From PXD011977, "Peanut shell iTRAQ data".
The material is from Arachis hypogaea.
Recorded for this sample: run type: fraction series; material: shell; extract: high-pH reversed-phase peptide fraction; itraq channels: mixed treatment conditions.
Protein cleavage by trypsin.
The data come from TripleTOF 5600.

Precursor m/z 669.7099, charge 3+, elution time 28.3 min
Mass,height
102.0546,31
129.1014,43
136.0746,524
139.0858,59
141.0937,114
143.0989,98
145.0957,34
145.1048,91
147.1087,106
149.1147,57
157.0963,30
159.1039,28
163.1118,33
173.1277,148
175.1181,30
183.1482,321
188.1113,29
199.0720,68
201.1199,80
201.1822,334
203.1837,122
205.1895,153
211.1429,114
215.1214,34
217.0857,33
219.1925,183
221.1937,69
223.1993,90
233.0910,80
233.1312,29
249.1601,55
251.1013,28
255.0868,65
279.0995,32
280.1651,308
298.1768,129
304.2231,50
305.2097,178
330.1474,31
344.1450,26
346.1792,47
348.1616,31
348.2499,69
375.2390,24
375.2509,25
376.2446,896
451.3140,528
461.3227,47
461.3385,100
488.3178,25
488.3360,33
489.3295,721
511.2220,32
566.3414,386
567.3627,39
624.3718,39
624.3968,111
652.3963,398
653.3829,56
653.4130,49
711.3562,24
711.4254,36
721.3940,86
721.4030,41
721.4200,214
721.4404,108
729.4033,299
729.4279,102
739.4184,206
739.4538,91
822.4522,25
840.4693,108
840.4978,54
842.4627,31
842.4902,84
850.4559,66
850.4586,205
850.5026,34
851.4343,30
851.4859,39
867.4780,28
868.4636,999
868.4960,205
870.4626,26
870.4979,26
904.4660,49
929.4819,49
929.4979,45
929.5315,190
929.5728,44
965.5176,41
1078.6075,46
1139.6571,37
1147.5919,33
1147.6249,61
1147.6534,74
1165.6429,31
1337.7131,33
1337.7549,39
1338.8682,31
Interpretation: [+304.2054]-ALYSEPISLYDK[+304.2054] (99%)
Chemical formula: C79[13C]14H147N19[15N]2O27
Theoretical neutral mass: 2006.1186 Da
Mass error: -5.3 ppm
Matched intensity: 66%
Fragment assignments:
868.46  b5
376.24  b1
489.33  b2
451.31  y1
136.07  imm(Y)
652.40  b3
566.34  y2
183.15  int. PI-CO
280.17  int. PIS-H2O
729.40  y3
721.42  b4-H2O
739.42  b4
850.46  b5-H2O
929.53  y5
305.21  tag ion
173.13  int. IS-CO
298.18  int. PIS
211.14  int. PI
624.40  a3
840.47  a5
461.34  a2
842.49  y4
201.12  int. IS
233.09  int. YS-H2O
348.25  a1
1147.62  b8-H2O
1078.61  b7
965.52  b6
1139.66  y7
711.43  a4
1337.71  y9-H2O
102.05  imm(E)
1165.64  b8
251.10  int. YS